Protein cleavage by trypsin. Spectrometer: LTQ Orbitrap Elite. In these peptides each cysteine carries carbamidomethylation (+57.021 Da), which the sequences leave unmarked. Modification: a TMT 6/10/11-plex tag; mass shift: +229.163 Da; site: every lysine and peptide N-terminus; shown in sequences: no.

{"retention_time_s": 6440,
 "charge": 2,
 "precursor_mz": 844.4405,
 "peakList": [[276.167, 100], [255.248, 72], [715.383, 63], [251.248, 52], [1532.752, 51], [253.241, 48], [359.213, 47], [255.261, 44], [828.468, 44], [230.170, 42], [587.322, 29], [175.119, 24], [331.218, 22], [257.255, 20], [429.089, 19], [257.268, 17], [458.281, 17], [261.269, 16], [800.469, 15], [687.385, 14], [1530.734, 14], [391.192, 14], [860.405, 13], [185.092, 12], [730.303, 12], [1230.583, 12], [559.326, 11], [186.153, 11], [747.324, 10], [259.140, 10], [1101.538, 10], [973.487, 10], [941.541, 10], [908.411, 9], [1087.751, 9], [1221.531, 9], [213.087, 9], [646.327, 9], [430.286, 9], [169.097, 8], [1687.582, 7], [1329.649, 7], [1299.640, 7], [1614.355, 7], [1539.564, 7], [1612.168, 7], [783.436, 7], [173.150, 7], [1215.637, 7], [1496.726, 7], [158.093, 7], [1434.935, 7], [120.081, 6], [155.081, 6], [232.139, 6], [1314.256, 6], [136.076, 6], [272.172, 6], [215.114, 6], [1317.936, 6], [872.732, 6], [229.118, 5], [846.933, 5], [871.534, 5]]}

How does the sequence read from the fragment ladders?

From precursor m/z 844.4405 and charge 2+, the neutral mass comes to 1686.866 Da.

y series (read from the C-terminus; start 19.018, water plus a proton):
y1 175.119: +156.101 = R
y2 276.167: +101.048 = T
y3 391.192: +115.025 = D
y 747.324: +356.132 = a gap of unknown composition
y 860.405: +113.081 = L/I
y 973.487: +113.082 = L/I
y 1101.538: +128.051 = Q
y 1230.583: +129.045 = E
y 1329.649: +99.066 = V
Whole peptide (MH+) minus the last y ion: 358.22 = E with the terminal +229.16

For the b series, read from the N-terminus and start from a proton (1.007):
b1 359.213: +358.206 = E with the terminal +229.16
b2 458.281: +99.068 = V
b3 587.322: +129.041 = E
b4 715.383: +128.061 = Q
b5 828.468: +113.085 = L/I
b6 941.541: +113.073 = L/I

Partial sequence: EVEQLL[356.132 Da]DTR. Leu and Ile weigh the same, so both are written L.

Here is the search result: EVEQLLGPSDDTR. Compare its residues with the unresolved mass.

The gap of 356.132 is GPSD, calculated 356.133.
Peptide mass: 1686.863 Da (calculated).

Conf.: confident
Fragment annotation: 155.081 internal GP | 158.093 y1-NH3 | 175.119 y1 | 185.092 internal PS | 229.118 internal VE | 230.170 whole tag | 259.140 y2-NH3 | 276.167 y2 | 331.218 a1 | 359.213 b1 | 391.192 y3 | 430.286 a2 | 458.281 b2 | 559.326 a3 | 587.322 b3 | 687.385 a4 | 715.383 b4 | 730.303 y7-NH3 | 747.324 y7 | 800.469 a5 | 828.468 b5 | 860.405 y8 | 941.541 b6 | 973.487 y9 | 1101.538 y10 | 1230.583 y11 | 1329.649 y12 | 1496.726 b12-NH3